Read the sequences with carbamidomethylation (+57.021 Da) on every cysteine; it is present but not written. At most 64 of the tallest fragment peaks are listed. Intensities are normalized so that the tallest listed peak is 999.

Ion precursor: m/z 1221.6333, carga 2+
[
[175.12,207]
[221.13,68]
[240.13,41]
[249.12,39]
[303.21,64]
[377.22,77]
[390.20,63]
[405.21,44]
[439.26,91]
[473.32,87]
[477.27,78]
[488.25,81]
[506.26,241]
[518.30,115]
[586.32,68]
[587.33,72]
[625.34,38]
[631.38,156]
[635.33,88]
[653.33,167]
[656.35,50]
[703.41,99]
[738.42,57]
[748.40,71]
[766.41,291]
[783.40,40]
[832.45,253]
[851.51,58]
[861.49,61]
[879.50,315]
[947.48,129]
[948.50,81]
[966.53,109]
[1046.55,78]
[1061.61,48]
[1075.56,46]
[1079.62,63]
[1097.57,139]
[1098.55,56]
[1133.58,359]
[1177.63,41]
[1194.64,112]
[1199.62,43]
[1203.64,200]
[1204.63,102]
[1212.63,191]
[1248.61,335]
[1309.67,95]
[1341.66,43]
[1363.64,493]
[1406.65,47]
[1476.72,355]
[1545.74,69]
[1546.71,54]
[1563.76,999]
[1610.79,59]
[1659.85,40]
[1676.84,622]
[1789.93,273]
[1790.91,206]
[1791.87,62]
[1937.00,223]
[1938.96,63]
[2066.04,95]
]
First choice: TFKEFLLSLDDSVDETEAVKR 99%
Calculated mass: 2441.2326 Da
Error: +8.0 ppm
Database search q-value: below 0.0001
Protein: Serrate RNA effector molecule homolog (SRRT, Q9BXP5)
Position in protein: 151-171
Protein's organism: Homo sapiens
Neutral mass: 2441.252 Da
Residues the ladder does not order: T1-F2, T16-E17, A18-V19
Matched peaks: y1+ 175.12, y2+ 303.21, y4+ 473.32, y6+ 703.41, y7+ 832.45, y8+ 947.48, y9+ 1046.55, y10+ 1133.58, y11+ 1248.61, y12+ 1363.64, y13+ 1476.72, y14+ 1563.76, y15+ 1676.84, y16+ 1789.93, y17+ 1937.00, y18+ 2066.04, y19++ 1097.57, b2+ 249.12, b3+ 377.22, b4+ 506.26, b5+ 653.33, b6+ 766.41, b7+ 879.50, b8+ 966.53, b9+ 1079.62, b10+ 1194.64, b11+ 1309.67, b14+ 1610.79, y14-H2O+ 1545.74, y14-NH3+ 1546.71, b4-H2O+ 488.25, b7-H2O+ 861.49, b9-H2O+ 1061.61, a2+ 221.13, a5+ 625.34, a6+ 738.42, a7+ 851.51, precursor-H2O++ 1212.63, int. EFL 390.20, int. FKE 405.21, int. KEFL 518.30

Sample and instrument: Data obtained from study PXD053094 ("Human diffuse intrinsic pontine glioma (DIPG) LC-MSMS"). Organism: Homo sapiens. The protein sample was treated with trypsin for digestion. Fragmentation by HCD; spectra measured on Q Exactive HF.